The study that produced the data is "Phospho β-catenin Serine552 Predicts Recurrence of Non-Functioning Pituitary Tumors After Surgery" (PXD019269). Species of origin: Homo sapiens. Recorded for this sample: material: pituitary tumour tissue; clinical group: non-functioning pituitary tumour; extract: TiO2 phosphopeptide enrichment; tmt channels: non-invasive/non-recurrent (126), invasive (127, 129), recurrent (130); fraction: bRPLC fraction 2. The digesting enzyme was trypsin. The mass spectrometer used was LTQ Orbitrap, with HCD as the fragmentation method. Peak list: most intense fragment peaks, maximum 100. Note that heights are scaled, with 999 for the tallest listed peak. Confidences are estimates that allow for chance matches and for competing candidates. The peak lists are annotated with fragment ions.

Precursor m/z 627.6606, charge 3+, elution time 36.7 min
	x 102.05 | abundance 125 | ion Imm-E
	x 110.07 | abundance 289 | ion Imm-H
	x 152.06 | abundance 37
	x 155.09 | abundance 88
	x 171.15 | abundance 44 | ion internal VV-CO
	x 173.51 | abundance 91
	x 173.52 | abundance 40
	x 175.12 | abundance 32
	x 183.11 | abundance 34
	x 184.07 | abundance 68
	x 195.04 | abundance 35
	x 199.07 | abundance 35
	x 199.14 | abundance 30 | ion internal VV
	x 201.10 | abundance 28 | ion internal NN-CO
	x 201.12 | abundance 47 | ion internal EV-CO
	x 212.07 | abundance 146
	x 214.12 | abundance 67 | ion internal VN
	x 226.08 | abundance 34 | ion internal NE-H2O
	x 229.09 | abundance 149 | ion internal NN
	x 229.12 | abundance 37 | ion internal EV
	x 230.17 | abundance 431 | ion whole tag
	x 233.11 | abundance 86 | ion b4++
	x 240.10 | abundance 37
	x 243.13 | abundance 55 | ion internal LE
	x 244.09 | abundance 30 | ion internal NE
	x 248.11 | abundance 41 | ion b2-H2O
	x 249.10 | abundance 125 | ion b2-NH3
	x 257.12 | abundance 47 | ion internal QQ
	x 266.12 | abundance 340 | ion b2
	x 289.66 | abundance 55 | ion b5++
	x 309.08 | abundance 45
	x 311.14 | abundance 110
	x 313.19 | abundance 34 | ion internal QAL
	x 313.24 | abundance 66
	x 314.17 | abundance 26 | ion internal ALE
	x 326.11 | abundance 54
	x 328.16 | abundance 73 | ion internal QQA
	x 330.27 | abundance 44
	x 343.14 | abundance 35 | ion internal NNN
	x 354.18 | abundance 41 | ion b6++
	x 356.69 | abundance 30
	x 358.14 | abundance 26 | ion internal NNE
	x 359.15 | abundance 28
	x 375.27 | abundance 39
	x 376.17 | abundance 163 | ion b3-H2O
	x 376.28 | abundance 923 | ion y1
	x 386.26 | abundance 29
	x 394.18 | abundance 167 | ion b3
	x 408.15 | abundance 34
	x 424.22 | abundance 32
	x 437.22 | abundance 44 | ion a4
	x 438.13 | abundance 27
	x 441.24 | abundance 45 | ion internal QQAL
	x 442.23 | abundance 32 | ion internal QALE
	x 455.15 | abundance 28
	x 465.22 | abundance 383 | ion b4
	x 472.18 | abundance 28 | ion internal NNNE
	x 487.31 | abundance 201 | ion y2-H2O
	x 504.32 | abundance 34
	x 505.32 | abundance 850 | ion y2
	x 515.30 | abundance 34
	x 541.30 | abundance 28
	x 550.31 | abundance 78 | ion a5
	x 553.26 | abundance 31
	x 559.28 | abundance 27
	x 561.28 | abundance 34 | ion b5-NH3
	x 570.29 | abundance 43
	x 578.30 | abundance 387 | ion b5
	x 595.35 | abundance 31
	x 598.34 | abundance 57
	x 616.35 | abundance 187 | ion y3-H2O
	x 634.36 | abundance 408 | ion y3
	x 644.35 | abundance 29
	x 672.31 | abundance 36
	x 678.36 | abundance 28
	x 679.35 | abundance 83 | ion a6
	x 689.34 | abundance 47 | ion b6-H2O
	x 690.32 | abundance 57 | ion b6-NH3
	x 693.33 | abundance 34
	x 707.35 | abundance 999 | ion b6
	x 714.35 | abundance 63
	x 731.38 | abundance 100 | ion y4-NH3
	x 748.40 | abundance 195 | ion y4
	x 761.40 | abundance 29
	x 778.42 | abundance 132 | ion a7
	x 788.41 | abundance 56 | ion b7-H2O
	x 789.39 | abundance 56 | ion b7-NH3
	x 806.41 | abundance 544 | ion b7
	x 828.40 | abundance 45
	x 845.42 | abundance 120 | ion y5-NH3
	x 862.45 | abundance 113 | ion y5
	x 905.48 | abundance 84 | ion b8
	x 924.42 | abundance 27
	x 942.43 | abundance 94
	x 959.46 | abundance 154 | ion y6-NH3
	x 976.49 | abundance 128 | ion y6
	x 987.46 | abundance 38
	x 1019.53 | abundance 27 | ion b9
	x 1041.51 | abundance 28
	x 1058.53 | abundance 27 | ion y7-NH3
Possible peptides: {"HQQALEVVNNNEEK(tmt)": "very strong"}
Mods: a TMT 6/10/11-plex tag on K14
Error: +0.5 ppm
Matched intensity: 82%
Taxon: Homo sapiens
Observed mass: 1879.960 Da
Residues whose order the peaks leave open: H1-Q2